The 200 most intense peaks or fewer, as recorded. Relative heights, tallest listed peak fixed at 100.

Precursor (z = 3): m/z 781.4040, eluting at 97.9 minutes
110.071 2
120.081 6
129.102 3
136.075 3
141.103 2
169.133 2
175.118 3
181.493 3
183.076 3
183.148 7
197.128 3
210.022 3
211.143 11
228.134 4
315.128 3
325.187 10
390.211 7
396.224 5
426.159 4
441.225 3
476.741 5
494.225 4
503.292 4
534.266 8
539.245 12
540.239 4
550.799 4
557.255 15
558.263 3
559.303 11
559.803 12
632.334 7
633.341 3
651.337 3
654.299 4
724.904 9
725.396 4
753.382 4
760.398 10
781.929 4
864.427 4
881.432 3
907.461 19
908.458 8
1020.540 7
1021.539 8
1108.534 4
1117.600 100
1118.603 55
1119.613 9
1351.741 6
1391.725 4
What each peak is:
120.08,Imm-F
169.13,internal PV-CO
175.12,y1
183.08,b2-H2O
183.15,internal LP-CO
197.13,internal PV
211.14,internal LP
228.13,internal NL
315.13,internal AEN
325.19,internal NLP
390.21,y3
396.22,internal PVQA
426.16,b4-H2O
503.29,y4
539.25,b5-H2O
557.26,b5
558.26,b5 M+1
559.30,y9++
559.80,y9++ M+1
632.33,y5
633.34,y5 M+1
654.30,b6
753.38,b7
760.40,y6
881.43,b8
907.46,y7
908.46,y7 M+1
1020.54,y8
1021.54,y8 M+1
1108.53,b11-H2O
1117.60,y9
1118.60,y9 M+1
1119.61,y9 M+2
Leading candidate: EAENLPVQASSVPLFQELSQR [0.99]
Molecular formula: C102H164N28O35
Mass error: -0.5 ppm
Explained intensity: 83%
Backbone bonds with an ion: 12 of 20
Source protein: PLU-1 family protein (TGME49_253750, S8F7G4)
Protein positions: 7604-7624
Measured neutral mass: 2341.190 Da
Stretches of unproven order: E1-L5, A9-V12, S19-Q20

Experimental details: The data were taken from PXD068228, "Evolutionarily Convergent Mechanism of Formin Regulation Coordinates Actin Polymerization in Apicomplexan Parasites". Species: Toxoplasma gondii ME49. The sample: strain: ME49; extract: in-gel tryptic digest. The sample was digested using trypsin. Analysis was carried out on Orbitrap Eclipse.